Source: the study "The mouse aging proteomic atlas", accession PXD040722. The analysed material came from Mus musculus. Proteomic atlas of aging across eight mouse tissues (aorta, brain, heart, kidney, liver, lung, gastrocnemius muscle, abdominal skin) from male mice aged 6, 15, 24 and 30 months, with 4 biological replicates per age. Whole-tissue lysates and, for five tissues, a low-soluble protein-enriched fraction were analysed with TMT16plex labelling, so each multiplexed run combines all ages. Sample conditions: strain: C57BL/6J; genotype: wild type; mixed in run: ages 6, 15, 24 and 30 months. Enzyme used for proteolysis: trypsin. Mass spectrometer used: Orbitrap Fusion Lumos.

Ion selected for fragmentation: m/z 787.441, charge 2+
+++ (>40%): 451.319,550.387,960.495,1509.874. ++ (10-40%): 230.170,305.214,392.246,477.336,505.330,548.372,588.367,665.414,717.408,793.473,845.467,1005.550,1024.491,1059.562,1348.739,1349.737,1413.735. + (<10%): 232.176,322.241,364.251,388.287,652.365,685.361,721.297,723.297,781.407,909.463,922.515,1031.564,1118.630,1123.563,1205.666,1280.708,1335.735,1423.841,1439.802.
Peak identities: y1 +K(+304.21) 451.319, y2 +V 550.387, y3 +D 665.414, y4 +Q 793.473, y5 +E 922.515, b1 +(+304.21)-S 392.246, b2 +L 505.330, b3 +M(+15.99) 652.365, b4 +E 781.407, b5 +Q 909.463, b6 +D 1024.491, b7 +V 1123.563, y6-CH4SO 1005.550, y7-CH4SO 1118.630, b3-CH4SO 588.367, b4-CH4SO 717.408, b5-CH4SO 845.467, b6-CH4SO 960.495, b7-CH4SO 1059.562, a1 364.251, a2 477.336, tag ion 305.214
Rank 1: (+304.21)-SLM(+15.99)EQDVK(+304.21) (secure)
Modified residues: a TMTpro tag on the N-terminus, oxidation on M3 and a TMTpro tag on K8
Elemental formula: C55[13C]14H118N12[15N]4O22S
Monoisotopic mass: 1572.8678 Da
Backbone bonds with an ion: 7 of 7
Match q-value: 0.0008
Order not shown by the fragments: none